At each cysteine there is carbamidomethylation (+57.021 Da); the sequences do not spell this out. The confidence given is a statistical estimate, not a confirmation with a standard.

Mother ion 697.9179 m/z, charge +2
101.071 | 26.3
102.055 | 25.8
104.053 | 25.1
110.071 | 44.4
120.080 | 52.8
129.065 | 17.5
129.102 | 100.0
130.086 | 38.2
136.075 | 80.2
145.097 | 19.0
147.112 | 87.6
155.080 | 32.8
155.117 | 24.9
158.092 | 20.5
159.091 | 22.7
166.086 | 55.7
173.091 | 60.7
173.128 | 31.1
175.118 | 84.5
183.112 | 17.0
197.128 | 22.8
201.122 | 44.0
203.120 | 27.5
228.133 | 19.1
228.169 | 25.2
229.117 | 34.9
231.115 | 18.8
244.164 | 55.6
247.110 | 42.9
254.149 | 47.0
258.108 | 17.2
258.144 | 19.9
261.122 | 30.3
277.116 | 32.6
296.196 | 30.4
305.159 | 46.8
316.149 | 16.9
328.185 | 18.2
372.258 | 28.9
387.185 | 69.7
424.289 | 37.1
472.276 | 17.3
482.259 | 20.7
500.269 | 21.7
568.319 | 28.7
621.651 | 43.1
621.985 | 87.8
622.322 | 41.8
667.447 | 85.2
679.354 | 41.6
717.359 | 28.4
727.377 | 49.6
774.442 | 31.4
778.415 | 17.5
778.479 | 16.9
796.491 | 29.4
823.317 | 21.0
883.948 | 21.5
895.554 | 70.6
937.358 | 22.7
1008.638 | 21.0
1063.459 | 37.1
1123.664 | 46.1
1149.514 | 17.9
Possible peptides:
  ATVDIVEPVVKPK, probability 99%
Mods: none
Elemental formula: C64H111N15O19
Error: +2.3 ppm
Explained intensity: 42%
Backbone bonds with an ion: 9 of 12
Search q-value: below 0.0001
Protein: Uncharacterized LOC115591284 (LOC115591284, A0A671UTC1)
Organism: Sparus aurata
Measured neutral mass: 1393.821 Da
Peak labels:
101.071 | 26.3 [none]
102.055 | 25.8 [imm E]
104.053 | 25.1 [none]
110.071 | 44.4 [none]
120.080 | 52.8 [none]
129.065 | 17.5 [none]
129.102 | 100.0 [y1-H2O+]
130.086 | 38.2 [y1-NH3+]
136.075 | 80.2 [none]
145.097 | 19.0 [a2+]
147.112 | 87.6 [y1+]
155.080 | 32.8 [b2-H2O+]
155.117 | 24.9 [none]
158.092 | 20.5 [none]
159.091 | 22.7 [none]
166.086 | 55.7 [none]
173.091 | 60.7 [b2+]
173.128 | 31.1 [none]
175.118 | 84.5 [none]
183.112 | 17.0 [none]
197.128 | 22.8 [none]
201.122 | 44.0 [none]
203.120 | 27.5 [none]
228.133 | 19.1 [none]
228.169 | 25.2 [none]
229.117 | 34.9 [none]
231.115 | 18.8 [none]
244.164 | 55.6 [y2+]
247.110 | 42.9 [none]
254.149 | 47.0 [b3-H2O+]
258.108 | 17.2 [none]
258.144 | 19.9 [none]
261.122 | 30.3 [none]
277.116 | 32.6 [none]
296.196 | 30.4 [PVV internal]
305.159 | 46.8 [none]
316.149 | 16.9 [TVD internal]
328.185 | 18.2 [VDI internal]
372.258 | 28.9 [y3+]
387.185 | 69.7 [b4+]
424.289 | 37.1 [PVVK internal]
472.276 | 17.3 [a5+]
482.259 | 20.7 [b5-H2O+]
500.269 | 21.7 [b5+]
568.319 | 28.7 [none]
621.651 | 43.1 [none]
621.985 | 87.8 [none]
622.322 | 41.8 [none]
667.447 | 85.2 [y6+]
679.354 | 41.6 [none]
717.359 | 28.4 [none]
727.377 | 49.6 [none]
774.442 | 31.4 [none]
778.415 | 17.5 [none]
778.479 | 16.9 [y7-H2O+]
796.491 | 29.4 [y7+]
823.317 | 21.0 [none]
883.948 | 21.5 [none]
895.554 | 70.6 [y8+]
937.358 | 22.7 [none]
1008.638 | 21.0 [y9+]
1063.459 | 37.1 [none]
1123.664 | 46.1 [y10+]
1149.514 | 17.9 [none]

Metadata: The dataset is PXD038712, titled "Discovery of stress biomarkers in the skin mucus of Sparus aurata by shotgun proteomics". Sample source (organism): Sparus aurata. Sample conditions: material: skin mucus; treatment: hypoxia. Cleavage enzyme: trypsin. Spectra from Q Exactive.